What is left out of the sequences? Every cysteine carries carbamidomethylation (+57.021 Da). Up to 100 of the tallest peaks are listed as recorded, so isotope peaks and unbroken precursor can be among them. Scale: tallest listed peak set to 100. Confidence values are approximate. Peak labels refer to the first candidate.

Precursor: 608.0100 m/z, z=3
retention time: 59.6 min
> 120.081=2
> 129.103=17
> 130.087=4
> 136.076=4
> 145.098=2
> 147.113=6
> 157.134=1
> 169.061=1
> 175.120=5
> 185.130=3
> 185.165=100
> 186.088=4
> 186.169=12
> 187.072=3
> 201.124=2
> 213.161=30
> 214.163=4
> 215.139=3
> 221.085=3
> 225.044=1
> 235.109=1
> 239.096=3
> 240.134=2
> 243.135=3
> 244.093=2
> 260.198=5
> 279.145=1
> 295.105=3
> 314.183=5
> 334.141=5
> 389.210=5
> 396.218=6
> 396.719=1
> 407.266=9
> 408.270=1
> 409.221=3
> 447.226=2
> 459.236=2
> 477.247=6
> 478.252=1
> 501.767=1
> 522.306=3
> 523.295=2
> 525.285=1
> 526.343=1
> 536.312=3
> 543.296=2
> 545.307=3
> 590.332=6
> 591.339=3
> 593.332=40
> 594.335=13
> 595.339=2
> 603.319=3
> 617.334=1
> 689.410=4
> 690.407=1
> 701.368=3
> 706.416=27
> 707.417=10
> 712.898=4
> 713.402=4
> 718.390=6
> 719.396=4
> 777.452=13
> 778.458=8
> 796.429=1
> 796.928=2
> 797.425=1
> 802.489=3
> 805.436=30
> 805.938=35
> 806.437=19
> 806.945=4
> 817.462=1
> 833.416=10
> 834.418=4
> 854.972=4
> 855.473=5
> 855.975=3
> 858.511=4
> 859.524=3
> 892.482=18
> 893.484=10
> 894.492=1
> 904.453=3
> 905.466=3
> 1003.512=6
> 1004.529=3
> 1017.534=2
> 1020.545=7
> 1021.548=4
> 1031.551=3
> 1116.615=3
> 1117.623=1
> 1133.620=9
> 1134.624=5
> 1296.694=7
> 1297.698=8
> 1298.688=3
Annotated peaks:
m/z 147.113: y(1) +K
m/z 260.198: y(2) +I
m/z 407.266: y(3) +F
m/z 536.312: y(4) +E
m/z 593.332: y(5) +G
m/z 706.416: y(6) +L
m/z 777.452: y(7) +A
m/z 892.482: y(8) +D
m/z 1020.545: y(9) +Q
m/z 1133.620: y(10) +L
m/z 1296.694: y(11) +Y
m/z 712.898: y(12)^2 +K
m/z 805.436: y(14)^2 +GQ
m/z 854.972: y(15)^2 +V
m/z 213.161: b(2) +LV
m/z 526.343: b(5) +GQK
m/z 689.410: b(6) +Y
m/z 802.489: b(7) +L
m/z 523.295: b(9)^2 +QD
m/z 1116.615: b(10) +A
m/z 129.103: y(1)-H2O
m/z 130.087: y(1)-NH3
m/z 1003.512: y(9)-NH3
m/z 501.767: y(9)-H2O^2
m/z 796.429: y(14)-H2O^2
m/z 796.928: y(14)-NH3^2
m/z 185.165: a(2)
m/z 157.134: internal AL-CO
m/z 185.130: internal AL
m/z 186.088: internal GQ
m/z 187.072: internal DA
m/z 244.093: internal QD
m/z 314.183: internal GQK
m/z 334.141: internal GEF
m/z 447.226: internal LGEF
m/z 477.247: internal GQKY
m/z 120.081: immonium F
m/z 136.076: immonium Y
m/z 186.169: a(2) isotope
m/z 214.163: b(2) isotope
m/z 408.270: y(3) isotope
m/z 478.252: internal GQKY isotope
m/z 594.335: y(5) isotope
m/z 595.339: y(5) 2nd isotope
m/z 707.417: y(6) isotope
m/z 713.402: y(12)^2 isotope
m/z 778.458: y(7) isotope
m/z 797.425: y(14)-NH3^2 isotope
m/z 805.938: y(14)^2 isotope
m/z 806.437: y(14)^2 2nd isotope
m/z 806.945: y(14)^2 3rd isotope
m/z 855.473: y(15)^2 isotope
m/z 855.975: y(15)^2 2nd isotope
m/z 893.484: y(8) isotope
m/z 894.492: y(8) 2nd isotope
m/z 1021.548: y(9) isotope
m/z 1117.623: b(10) isotope
m/z 1134.624: y(10) isotope
m/z 1297.698: y(11) isotope
ID: LVGQKYLQDALGEFIK
Reliability: 99%
Molecular formula: C85H136N20O24 | Calculated mass: 1821.0036 Da | Error: +2.5 ppm | Intensity explained: 82% | Source protein: Disabled homolog 2-interacting protein (DAB2IP, Q5VWQ8) | Taxon: Homo sapiens | Stretches of unproven order: G3-Q4

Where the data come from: Material from Homo sapiens was analysed. Digest: trypsin. Fragmentation: HCD.